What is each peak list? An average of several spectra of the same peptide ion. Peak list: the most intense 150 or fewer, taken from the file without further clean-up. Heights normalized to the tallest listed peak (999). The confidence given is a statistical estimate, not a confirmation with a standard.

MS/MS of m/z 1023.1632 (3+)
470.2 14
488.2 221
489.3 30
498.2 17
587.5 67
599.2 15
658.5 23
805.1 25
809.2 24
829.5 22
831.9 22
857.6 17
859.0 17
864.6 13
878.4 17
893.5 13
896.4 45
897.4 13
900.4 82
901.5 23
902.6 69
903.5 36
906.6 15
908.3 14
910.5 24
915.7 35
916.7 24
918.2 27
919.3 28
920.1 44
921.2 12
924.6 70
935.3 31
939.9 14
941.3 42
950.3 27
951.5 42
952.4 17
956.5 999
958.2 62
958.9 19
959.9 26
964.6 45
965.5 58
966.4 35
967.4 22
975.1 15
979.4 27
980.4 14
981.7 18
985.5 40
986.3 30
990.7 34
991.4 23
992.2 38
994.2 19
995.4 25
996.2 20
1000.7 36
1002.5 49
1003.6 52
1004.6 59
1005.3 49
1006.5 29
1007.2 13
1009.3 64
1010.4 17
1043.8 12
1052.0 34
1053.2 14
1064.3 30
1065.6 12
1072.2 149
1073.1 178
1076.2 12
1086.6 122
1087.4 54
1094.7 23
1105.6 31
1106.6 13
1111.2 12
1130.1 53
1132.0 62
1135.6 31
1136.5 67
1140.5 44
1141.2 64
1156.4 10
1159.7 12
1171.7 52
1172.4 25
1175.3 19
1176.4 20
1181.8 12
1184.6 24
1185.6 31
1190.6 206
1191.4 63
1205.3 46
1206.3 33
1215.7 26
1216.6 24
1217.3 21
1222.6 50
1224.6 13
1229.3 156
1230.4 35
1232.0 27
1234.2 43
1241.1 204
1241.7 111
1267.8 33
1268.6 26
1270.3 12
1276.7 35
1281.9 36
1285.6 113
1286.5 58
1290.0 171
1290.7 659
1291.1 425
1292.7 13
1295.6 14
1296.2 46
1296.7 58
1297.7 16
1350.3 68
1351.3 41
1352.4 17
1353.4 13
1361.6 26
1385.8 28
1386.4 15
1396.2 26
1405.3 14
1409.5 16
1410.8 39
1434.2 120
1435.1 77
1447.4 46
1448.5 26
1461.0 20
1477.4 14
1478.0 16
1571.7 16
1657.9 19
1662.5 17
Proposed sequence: ISPAEIDAVLMQHPDVSEAVC[Carbamidomethyl]FAVPDEK
Match confidence: high
PTMs: carbamidomethylation on C21; Molecular formula: C134H211N33O45S2; Calculated mass: 3066.4678 Da; Backbone bonds with an ion: 11 of 27
Assignments: y4 at 488.2; y4 isotope at 489.3; y15++ at 831.9; b9 at 896.4; b9 isotope at 897.4; y16++ at 900.4; y26+++ at 956.5; y8 at 965.5; y8 isotope at 966.4; y19++ at 1086.6; y10 at 1135.6; b11 at 1140.5; y22++ at 1229.3; b23++ at 1241.1; y23++ at 1285.6; b24++ at 1290.7; y26++ at 1434.2

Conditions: Species sampled: Schizosaccharomyces pombe. Fragmentation by CID. Fragment masses are of low resolution, good to about 0.5 m/z.